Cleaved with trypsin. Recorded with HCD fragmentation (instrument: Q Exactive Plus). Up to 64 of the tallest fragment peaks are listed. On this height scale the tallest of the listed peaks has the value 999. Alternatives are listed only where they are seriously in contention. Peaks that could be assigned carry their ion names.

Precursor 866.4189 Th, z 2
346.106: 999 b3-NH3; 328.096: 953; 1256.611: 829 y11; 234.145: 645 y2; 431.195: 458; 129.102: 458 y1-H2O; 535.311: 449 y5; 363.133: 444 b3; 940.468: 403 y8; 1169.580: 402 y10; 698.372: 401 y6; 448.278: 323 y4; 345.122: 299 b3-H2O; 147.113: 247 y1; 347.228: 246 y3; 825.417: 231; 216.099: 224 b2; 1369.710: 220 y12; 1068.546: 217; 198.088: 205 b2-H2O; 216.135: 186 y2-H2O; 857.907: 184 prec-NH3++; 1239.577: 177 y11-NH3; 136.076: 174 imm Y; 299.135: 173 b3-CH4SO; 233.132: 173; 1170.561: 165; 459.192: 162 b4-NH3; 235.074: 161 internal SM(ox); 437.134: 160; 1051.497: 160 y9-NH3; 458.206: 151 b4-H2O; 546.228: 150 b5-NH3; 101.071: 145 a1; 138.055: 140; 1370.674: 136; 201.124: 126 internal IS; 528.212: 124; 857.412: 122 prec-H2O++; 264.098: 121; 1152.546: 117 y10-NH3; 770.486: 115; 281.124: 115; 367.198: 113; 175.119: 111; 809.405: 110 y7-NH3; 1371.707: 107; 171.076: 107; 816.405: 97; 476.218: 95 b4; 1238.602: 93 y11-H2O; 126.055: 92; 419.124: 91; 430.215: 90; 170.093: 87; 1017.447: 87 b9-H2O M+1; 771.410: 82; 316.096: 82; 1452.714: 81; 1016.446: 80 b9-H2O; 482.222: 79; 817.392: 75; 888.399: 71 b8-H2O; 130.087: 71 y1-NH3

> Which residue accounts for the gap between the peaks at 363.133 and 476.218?
Measured gap 113.085 versus residue mass 113.084: a match to leucine or isoleucine (L/I).

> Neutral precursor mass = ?
1730.823 Da, i.e. (m/z − 1.00728) × 2.

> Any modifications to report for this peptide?
Yes. Modification entry: oxidation on M3.

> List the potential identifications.
QSM(ox)ISTQNQYSTLSK 0.99

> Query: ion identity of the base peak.
The ion at m/z 346.106 is b3-NH3, corresponding to the first 3 residues (QSM), charge 1+ after loss of ammonia.

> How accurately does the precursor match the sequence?
The calculated m/z is 866.4145, so the error is +5.0 ppm.

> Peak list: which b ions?
b2, b3 and b4.